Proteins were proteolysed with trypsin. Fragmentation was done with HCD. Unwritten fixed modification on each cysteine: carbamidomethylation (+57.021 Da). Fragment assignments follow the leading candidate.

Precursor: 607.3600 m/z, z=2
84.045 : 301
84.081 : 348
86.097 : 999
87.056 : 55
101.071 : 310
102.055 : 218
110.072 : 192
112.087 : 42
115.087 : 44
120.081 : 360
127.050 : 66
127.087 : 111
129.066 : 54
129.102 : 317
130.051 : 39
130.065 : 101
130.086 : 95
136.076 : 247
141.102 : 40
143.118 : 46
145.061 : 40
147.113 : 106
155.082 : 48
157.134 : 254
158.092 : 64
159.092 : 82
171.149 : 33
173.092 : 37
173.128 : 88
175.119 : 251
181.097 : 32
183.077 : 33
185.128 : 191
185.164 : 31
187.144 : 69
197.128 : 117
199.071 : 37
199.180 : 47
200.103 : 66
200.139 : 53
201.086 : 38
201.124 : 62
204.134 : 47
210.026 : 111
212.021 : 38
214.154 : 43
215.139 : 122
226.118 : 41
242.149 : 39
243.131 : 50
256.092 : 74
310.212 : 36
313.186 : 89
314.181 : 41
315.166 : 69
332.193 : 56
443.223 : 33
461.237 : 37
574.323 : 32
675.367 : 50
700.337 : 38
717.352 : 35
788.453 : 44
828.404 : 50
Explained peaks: {"84.045": "immonium E-H2O", "84.081": "immonium K-NH3", "86.097": "immonium L/I", "101.071": "immonium Q", "102.055": "immonium E", "129.102": "y(1)-H2O", "130.086": "y(1)-NH3", "147.113": "y(1)", "157.134": "a(2)", "185.128": "b(2)", "204.134": "y(2)", "313.186": "b(3)", "314.181": "y(3)-H2O", "315.166": "y(3)-NH3", "332.193": "y(3)", "443.223": "y(4)-H2O", "461.237": "y(4)", "574.323": "y(5)", "675.367": "y(6)", "788.453": "y(7)"}
Assignment: LAQLITLEQGK
Probability correct: 99%
Error: -1.9 ppm; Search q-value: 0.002